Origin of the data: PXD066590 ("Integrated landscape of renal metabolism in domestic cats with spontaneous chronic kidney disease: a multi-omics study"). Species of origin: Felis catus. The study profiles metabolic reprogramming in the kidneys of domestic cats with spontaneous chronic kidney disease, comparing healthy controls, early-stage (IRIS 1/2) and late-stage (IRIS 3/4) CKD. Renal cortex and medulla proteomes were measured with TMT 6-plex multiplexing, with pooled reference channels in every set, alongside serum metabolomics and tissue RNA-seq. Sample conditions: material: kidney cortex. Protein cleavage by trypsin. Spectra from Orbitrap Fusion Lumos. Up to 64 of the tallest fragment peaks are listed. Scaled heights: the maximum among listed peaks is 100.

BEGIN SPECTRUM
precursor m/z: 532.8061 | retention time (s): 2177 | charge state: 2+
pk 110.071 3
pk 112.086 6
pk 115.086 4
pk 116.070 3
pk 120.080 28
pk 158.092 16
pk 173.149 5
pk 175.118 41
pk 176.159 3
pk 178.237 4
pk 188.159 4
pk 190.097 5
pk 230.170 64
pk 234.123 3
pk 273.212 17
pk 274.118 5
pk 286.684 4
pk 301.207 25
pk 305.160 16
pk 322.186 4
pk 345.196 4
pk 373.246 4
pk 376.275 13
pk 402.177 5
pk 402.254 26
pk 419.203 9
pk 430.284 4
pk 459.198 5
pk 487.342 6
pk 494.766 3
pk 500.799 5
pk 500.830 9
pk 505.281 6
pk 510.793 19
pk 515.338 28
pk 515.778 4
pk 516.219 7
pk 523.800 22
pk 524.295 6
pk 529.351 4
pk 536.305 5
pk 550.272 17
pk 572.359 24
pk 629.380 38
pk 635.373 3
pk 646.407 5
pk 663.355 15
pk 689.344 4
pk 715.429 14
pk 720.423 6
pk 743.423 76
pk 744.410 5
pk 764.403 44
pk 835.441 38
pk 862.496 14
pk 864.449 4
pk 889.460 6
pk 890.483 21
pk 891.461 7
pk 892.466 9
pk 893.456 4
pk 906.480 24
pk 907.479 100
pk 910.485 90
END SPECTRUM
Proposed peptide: (tmt)-ATLGGNFR
Probability: 99%
Elemental formula: C44[13C]4H78N13[15N]O13 | Calculated mass: 1063.5977 Da | Precursor mass error: -0.1 ppm | Bond coverage: 7 of 7 | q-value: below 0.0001 | Species: Felis catus | Precursor neutral mass: 1063.598 Da | Order taken from the database: none
Assignments:
| m/z | ion |
|---|---|
| 175.118 | y1+ |
| 322.186 | y2+ |
| 550.272 | y5+ |
| 663.355 | y6+ |
| 764.403 | y7+ |
| 301.207 | b1+ |
| 402.254 | b2+ |
| 515.338 | b3+ |
| 572.359 | b4+ |
| 629.380 | b5+ |
| 743.423 | b6+ |
| 890.483 | b7+ |
| 158.092 | y1-NH3+ |
| 305.160 | y2-NH3+ |
| 419.203 | y3-NH3+ |
| 273.212 | a1+ |
| 487.342 | a3+ |
| 715.429 | a6+ |
| 862.496 | a7+ |
| 523.800 | prec-H2O++ |
| 524.295 | prec-NH3++ |
| 112.086 | R-NH3 immonium |
| 120.080 | F immonium |
| 230.170 | tag ion |